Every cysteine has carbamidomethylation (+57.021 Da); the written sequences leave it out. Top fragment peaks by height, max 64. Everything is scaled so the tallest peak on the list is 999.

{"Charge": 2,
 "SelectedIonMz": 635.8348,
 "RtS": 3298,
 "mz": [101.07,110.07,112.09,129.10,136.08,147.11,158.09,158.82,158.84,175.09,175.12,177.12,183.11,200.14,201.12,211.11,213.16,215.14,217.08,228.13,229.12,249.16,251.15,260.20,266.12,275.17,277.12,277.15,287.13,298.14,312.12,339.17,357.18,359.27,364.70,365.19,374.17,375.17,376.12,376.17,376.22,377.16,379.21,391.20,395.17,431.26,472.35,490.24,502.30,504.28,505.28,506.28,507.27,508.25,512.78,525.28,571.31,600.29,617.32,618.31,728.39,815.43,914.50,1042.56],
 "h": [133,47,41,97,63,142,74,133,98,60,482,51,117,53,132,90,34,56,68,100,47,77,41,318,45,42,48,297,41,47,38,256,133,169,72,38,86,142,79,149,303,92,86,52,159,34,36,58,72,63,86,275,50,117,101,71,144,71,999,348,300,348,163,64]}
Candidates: {"EVQVSPEAGVQK": "very high"}
PTMs: none; Formula: C54H91N15O20; Monoisotopic mass: 1269.6565 Da; Bond coverage: 9 of 11; From protein: Filamin-C (FLNC, Q14315); Organism: Homo sapiens; Stretches of unproven order: P6-E7, G9-V10
Ion assignments: [(101.07, "immonium Q"), (129.10, "y1-18"), (147.11, "y1"), (201.12, "a2"), (211.11, "b2-18"), (228.13, "internal-AGV"), (229.12, "b2"), (275.17, "y2"), (298.14, "internal-PEA"), (339.17, "b3-18"), (357.18, "b3"), (364.70, "y7(2+)"), (431.26, "y4"), (502.30, "y5"), (512.78, "y10-18(2+)"), (571.31, "y11(2+)"), (728.39, "y7"), (815.43, "y8"), (914.50, "y9"), (1042.56, "y10")]

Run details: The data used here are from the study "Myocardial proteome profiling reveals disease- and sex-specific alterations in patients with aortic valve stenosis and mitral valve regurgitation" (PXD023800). Organism: Homo sapiens. Sample conditions: run type: pooled QC; method: Q Exactive HF-X, label-free data-dependent acquisition, unfractionated. Digestion enzyme: trypsin. Fragmentation was done with HCD.